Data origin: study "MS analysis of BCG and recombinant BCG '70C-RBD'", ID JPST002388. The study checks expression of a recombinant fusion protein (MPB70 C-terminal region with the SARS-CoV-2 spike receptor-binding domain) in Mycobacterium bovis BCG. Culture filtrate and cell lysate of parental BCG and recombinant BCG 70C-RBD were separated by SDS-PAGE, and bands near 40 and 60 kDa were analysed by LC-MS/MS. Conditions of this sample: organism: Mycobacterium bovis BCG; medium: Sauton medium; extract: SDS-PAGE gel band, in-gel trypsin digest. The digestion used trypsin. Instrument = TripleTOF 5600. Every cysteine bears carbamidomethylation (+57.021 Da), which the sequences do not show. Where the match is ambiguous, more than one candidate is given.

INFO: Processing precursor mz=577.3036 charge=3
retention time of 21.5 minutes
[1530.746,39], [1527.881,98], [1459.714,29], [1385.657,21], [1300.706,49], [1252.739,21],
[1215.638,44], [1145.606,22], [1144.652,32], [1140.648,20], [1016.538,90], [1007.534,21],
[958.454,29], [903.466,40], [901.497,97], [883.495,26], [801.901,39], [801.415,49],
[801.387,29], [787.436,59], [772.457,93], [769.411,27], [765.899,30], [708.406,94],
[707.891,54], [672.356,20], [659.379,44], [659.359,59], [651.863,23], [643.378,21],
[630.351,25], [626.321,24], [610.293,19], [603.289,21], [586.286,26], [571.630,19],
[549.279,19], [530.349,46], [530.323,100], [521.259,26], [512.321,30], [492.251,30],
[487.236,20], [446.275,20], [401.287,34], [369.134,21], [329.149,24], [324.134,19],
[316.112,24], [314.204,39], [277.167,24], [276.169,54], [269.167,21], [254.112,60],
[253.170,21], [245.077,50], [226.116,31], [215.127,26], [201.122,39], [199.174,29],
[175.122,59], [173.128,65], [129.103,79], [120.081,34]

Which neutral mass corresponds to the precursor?
M = (m/z − 1.00728) × 3 = 1728.889 Da.

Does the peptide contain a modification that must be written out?
Negative.

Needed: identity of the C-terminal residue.
The residue is arginine (R).

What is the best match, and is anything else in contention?
KAAEDAKDEIEELLR (0.99)

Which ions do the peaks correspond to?
530.323: y4+, 901.497: y7+, 772.457: y6+, 1016.538: y8+, 175.122: y1+, 801.415: y14++, 659.379: y5+, 1215.638: y10+, 1530.746: y13+, 401.287: y3+, 512.321: y4-H2O+, 765.899: y13++, 958.454: b9+, 1459.714: y12+, 586.286: b6+, 883.495: y7-H2O+, 316.112: internal AED, 253.170: b3-H2O+, 571.630: p-NH3+++

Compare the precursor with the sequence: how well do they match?
The error is -0.2 ppm, given a calculated m/z of 577.3037.